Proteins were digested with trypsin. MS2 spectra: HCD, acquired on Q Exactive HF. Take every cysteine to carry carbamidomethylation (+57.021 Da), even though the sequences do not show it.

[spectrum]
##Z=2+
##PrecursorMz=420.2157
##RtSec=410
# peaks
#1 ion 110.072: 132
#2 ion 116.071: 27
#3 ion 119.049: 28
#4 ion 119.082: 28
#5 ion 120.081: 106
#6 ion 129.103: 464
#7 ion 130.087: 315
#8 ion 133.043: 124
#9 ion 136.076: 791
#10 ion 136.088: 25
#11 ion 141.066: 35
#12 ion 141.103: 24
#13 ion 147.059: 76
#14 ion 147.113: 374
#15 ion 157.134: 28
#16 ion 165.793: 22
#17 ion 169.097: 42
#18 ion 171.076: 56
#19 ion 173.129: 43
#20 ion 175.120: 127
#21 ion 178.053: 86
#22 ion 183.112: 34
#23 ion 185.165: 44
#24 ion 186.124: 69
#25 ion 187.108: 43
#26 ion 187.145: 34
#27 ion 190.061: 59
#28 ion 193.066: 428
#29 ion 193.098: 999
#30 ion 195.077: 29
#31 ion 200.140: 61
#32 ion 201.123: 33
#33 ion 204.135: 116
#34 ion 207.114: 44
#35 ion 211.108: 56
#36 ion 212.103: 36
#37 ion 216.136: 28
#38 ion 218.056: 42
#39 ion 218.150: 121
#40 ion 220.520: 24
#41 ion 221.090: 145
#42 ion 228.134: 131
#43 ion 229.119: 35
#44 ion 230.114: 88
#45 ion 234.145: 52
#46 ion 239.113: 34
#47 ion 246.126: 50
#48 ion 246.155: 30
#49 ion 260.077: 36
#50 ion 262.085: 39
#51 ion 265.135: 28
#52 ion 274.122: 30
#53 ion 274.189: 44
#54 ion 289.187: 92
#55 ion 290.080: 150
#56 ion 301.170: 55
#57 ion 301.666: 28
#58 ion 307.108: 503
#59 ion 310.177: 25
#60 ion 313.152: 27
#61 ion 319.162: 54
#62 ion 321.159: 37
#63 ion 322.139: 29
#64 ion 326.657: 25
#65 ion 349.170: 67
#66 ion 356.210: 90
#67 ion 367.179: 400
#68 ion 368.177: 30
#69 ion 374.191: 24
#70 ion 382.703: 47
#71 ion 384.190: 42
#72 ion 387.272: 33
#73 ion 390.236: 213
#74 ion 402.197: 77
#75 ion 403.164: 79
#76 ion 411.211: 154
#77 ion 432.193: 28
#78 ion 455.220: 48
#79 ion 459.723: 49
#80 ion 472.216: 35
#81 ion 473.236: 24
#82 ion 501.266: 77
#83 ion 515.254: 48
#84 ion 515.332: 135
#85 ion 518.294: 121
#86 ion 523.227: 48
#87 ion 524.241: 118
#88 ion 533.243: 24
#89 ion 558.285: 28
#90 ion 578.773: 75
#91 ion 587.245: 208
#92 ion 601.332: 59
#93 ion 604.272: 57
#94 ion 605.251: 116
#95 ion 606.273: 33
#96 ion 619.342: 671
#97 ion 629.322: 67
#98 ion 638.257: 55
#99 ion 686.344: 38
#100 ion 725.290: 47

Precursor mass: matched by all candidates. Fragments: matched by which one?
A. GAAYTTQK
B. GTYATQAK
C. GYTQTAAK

Candidate C. In terms of matched b and y ions, the counts are 1 for A, 4 for B and 9 for C.

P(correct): 0.99
Annotation:
y1 147.113
y2 218.150
y3 289.187
y4 390.236
y5 518.294
y6 619.342
y6^2+ 310.177
b2 221.090
b3 322.139
y1-H2O 129.103
y1-NH3 130.087
y2-H2O 200.140
y2-NH3 201.123
y4-NH3^2+ 187.108
y5-NH3 501.266
y6-H2O 601.332
y6-H2O^2+ 301.170
y6-NH3^2+ 301.666
y7-H2O^2+ 382.703
b4-H2O 432.193
b5-H2O 533.243
b6-H2O 604.272
b6-NH3 605.251
a2 193.098
p-H2O^2+ 411.211
internal TQ-H2O 212.103
internal TQ 230.114
internal TQTA 402.197
imm. Y 136.076